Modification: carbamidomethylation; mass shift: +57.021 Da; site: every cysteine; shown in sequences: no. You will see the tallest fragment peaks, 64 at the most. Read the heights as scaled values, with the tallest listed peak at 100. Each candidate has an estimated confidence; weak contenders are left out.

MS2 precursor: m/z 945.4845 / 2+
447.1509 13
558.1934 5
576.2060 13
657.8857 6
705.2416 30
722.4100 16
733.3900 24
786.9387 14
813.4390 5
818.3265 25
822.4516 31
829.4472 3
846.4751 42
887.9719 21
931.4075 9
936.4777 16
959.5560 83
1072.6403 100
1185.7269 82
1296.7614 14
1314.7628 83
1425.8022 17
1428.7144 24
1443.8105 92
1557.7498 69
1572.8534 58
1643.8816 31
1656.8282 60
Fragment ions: 447.1509 (b(4)), 558.1934 (b(5)-H2O), 576.2060 (b(5)), 657.8857 (y(11)(2+)), 705.2416 (b(6)), 722.4100 (y(12)(2+)), 733.3900 (y(6)), 786.9387 (y(13)(2+)), 813.4390 (y(14)-H2O(2+)), 818.3265 (b(7)), 822.4516 (y(14)(2+)), 829.4472 (y(7)-NH3), 846.4751 (y(7)), 887.9719 (y(15)(2+)), 931.4075 (b(8)), 936.4777 (parent-H2O(2+)), 959.5560 (y(8)), 1072.6403 (y(9)), 1185.7269 (y(10)), 1296.7614 (y(11)-H2O), 1314.7628 (y(11)), 1425.8022 (y(12)-H2O), 1428.7144 (b(12)), 1443.8105 (y(12)), 1557.7498 (b(13)), 1572.8534 (y(13)), 1643.8816 (y(14)), 1656.8282 (b(14))
Proposed peptide: DMAEEELIILRDEVSK (confident)
Formula: C80H136N20O30S
Monoisotopic mass: 1888.9452 Da
Error: +4.9 ppm
Backbone bonds with an ion: 13 of 15
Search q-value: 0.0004
Neutral mass: 1888.954 Da
Stretches of unproven order: R11-D12, S15-K16

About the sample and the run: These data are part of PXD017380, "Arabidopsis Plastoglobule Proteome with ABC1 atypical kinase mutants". The material is from Arabidopsis thaliana. The sample: strain: Col-0; time: 2.5 weeks growth; medium: soil, 16 hour photoperiod. Digestion: trypsin. The data come from Q Exactive.